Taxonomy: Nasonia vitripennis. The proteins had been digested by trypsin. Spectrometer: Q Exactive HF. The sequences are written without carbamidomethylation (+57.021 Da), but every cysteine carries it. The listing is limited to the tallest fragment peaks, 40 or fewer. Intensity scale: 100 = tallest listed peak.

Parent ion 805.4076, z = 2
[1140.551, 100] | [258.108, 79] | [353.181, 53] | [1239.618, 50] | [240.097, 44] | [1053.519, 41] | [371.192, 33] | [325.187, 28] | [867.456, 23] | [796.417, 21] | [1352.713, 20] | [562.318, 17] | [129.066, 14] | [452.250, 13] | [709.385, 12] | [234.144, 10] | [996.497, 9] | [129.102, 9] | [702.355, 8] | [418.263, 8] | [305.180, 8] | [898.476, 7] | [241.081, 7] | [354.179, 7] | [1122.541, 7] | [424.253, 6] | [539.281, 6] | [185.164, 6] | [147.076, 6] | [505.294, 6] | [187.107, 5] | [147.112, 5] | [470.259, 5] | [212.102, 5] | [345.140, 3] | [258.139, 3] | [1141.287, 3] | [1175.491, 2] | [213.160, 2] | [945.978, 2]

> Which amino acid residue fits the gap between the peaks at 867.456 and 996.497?
Difference 129.041, in line with glutamate (E) (residue mass 129.043).

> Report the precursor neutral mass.
In daltons, 1608.801, from (m/z − 1.00728) × 2.

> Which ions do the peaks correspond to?
129.102: y1-H2O; 147.112: y1; 185.164: internal-IV-CO; 187.107: internal-VS; 213.160: internal-IV; 234.144: y2; 240.097: b2-H2O; 241.081: b2-NH3; 258.108: b2; 305.180: y3; 345.140: internal-SGEA; 353.181: b3-H2O; 371.192: b3; 418.263: y4; 452.250: b4-H2O; 470.259: b4; 505.294: y5; 539.281: b5-H2O; 562.318: y6; 709.385: y7; 796.417: y8; 867.456: y9; 996.497: y10; 1053.519: y11; 1122.541: y12-H2O; 1140.551: y12; 1239.618: y13; 1352.713: y14

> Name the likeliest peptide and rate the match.
- EQIVSGEASFGSLASK [99%]

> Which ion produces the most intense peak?
The ion at m/z 1140.551 is y12, corresponding to the last 12 residues (SGEASFGSLASK), charge 1+.

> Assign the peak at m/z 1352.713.
m/z 1352.713 corresponds to y14, i.e. the last 14 residues (IVSGEASFGSLASK), charge 1+.

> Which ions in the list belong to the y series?
y1, y2, y3, y4, y5, y6, y7, y8, y9, y10, y11, y12, y13 and y14.

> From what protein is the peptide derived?
Peptidyl-prolyl cis-trans isomerase (100113537, A0A7M7R1T5), residues 93 to 108.